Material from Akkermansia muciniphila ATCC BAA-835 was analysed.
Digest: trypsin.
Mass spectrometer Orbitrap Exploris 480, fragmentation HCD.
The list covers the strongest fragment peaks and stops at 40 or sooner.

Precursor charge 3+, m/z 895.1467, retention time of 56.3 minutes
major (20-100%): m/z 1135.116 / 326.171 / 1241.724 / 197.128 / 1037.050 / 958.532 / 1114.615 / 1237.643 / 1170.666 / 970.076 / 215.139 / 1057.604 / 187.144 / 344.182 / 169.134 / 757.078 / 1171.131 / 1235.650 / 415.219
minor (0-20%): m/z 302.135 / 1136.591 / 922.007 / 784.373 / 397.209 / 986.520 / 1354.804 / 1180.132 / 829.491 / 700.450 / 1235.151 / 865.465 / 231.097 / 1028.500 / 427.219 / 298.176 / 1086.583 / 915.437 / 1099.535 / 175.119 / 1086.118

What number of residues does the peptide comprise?
Residues: 24.

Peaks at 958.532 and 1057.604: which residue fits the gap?
With a residue mass of 99.068, valine (V) matches the gap of 99.072.

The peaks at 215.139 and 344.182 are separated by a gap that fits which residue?
The step is 129.043; glutamate (E) has residue mass 129.043 and matches it.

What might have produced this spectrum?
LTEAPVTELEDMIALVEEGNKLIR, probability 0.99

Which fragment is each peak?
y1: 175.119
a2: 187.144
b2-H2O: 197.128
b2: 215.139
int TE: 231.097
int PVT: 298.176
int TEA: 302.135
b3-H2O: 326.171
b3: 344.182
b4-H2O: 397.209
b4: 415.219
int PVTE: 427.219
y6: 700.450
y7: 829.491
y15++: 865.465
y16++: 922.007
y8: 958.532
y17++: 986.520
y18++: 1037.050
y9: 1057.604
y19++: 1086.583
y20++: 1135.116
y22++: 1235.151
y22++ iso1: 1235.650
y11: 1241.724
y12: 1354.804